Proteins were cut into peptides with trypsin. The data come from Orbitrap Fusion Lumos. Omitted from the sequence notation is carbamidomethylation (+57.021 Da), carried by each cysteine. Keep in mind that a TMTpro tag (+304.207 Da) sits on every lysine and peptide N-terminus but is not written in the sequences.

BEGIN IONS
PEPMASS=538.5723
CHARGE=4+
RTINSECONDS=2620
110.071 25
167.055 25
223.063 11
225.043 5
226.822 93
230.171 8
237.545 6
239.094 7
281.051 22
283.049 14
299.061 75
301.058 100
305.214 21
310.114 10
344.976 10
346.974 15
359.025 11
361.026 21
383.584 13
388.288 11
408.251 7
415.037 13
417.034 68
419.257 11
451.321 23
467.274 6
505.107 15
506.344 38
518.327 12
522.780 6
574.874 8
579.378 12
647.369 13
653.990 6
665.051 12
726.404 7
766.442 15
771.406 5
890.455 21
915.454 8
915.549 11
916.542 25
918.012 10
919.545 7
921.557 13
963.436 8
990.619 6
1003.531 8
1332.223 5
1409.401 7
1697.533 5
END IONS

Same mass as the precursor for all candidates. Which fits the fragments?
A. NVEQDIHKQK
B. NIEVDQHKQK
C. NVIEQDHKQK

Answer: A
Matched b and y ions per candidate: 10 for A, 7 for B and 8 for C.

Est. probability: 99%
Peak identities:
110.07 → immonium H
305.21 → tag ion
383.58 → y4^3+
419.26 → b1
451.32 → y1
506.34 → y3^2+
518.33 → b2
574.87 → y4^2+
579.38 → y2
647.37 → b3
890.46 → b5
1003.53 → b6